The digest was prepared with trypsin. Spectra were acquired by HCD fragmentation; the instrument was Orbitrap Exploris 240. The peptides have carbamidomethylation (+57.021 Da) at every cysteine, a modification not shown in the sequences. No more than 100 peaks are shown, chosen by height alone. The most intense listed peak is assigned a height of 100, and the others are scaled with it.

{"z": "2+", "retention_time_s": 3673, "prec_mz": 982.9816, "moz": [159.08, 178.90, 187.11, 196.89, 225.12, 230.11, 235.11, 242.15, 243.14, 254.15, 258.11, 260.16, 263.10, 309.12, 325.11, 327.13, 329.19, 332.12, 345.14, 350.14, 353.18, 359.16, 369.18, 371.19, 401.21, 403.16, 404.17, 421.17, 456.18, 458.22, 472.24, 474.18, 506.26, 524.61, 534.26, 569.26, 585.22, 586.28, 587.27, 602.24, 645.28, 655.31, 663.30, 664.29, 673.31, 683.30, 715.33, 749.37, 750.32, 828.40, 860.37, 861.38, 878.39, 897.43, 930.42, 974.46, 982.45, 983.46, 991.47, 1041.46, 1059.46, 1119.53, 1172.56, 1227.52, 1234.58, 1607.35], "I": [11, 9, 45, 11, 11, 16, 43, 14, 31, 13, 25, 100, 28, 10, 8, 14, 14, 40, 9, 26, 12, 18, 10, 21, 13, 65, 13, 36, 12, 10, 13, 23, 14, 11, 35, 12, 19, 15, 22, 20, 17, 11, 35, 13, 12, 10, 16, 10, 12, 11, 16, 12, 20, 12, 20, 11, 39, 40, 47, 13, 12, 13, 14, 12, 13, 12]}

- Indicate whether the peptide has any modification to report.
  No modification to report.

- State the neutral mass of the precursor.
  1963.949 Da, i.e. (m/z − 1.00728) × 2.

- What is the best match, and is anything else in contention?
  DFSALESQLQDTQELLQ
Match confidence: very high

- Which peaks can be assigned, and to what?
  260.16 y2, 974.46 y8, 263.10 b2, 350.14 b3, 421.17 b4, 534.26 b5, 663.30 b6, 750.32 b7, 878.39 b8, 991.47 b9, 1119.53 b10, 1234.58 b11, 242.15 y2-H2O, 243.14 y2-NH3, 828.40 y7-H2O, 332.12 b3-H2O, 403.16 b4-H2O, 645.28 b6-H2O, 860.37 b8-H2O, 235.11 a2, 506.26 a5, 159.08 int SA, 230.11 int TQ, 258.11 int QE, 327.13 int ESQ-H2O, 329.19 int SQL, 345.14 int ESQ, 353.18 int QEL-H2O, 359.16 int TQE, 371.19 int QEL, 401.21 int SALE, 458.22 int LESQ, 472.24 int TQEL, 474.18 int DTQE, 404.17 b4-H2O+i, 861.38 b8-H2O+i

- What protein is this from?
  Myosin-9 (MYH9, P35579), residues 1302 to 1318.